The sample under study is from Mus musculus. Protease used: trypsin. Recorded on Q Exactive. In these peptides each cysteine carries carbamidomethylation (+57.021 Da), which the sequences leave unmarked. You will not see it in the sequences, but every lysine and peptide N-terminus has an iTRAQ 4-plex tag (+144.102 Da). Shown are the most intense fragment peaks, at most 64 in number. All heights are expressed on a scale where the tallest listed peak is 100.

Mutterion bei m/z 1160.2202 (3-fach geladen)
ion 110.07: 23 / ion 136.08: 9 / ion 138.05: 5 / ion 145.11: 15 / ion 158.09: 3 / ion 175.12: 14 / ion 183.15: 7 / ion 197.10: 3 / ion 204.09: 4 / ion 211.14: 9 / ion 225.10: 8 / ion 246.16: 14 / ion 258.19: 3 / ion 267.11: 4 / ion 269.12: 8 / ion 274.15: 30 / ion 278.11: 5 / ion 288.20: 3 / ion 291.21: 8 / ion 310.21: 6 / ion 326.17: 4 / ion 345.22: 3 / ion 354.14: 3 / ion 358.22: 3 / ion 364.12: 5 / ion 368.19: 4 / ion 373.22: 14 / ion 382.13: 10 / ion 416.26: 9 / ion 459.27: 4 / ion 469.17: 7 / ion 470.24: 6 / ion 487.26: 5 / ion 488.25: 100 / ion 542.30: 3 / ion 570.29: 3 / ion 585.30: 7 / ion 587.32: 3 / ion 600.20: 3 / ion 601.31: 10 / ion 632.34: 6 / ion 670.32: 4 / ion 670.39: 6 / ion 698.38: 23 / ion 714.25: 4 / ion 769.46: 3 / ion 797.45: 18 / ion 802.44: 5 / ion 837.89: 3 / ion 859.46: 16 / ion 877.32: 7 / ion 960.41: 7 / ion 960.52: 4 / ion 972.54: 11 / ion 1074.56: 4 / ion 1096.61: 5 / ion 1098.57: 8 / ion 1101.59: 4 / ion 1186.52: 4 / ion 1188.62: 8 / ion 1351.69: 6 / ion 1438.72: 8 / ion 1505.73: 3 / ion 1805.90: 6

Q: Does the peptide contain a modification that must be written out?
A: No reportable modification.

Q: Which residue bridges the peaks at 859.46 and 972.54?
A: Here the gap is 113.08, a match for leucine or isoleucine (L/I) with its residue mass of 113.08.

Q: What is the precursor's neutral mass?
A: Take the m/z, subtract 1.00728, multiply what remains by 3, and you get 3477.639 Da.

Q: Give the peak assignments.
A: 110.07 imm(H), 136.08 imm(Y), 145.11 whole tag, 158.09 y1-NH3, 175.12 y1, 183.15 internal PL-CO, 197.10 internal SH-CO, 211.14 internal PL, 225.10 internal SH, 246.16 a1, 267.11 internal HE, 269.12 internal PGN, 274.15 b1, 278.11 internal YN, 288.20 y2, 310.21 internal PLV, 326.17 internal DPL, 345.22 a2, 354.14 internal SHE, 364.12 internal HED-H2O, 368.19 internal PGNV, 373.22 b2, 382.13 internal HED, 416.26 y3, 469.17 internal SHED, 470.24 b3-H2O, 488.25 b3, 542.30 y10-H2O^2, 585.30 b4, 587.32 internal PLVYN, 632.34 y5, 670.39 a5, 698.38 b5, 769.46 a6, 797.45 b6, 802.44 y7, 859.46 y8, 960.52 b7, 972.54 y9, 1074.56 b8, 1101.59 y10, 1188.62 y11, 1351.69 y12, 1438.72 y13, 1805.90 y17

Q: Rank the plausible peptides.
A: EVDPLVYNMSHEDPGNVSYSEIGGLSEQIR
Reliability: confident
Alternative assignments: none close

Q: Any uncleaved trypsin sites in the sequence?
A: None were missed.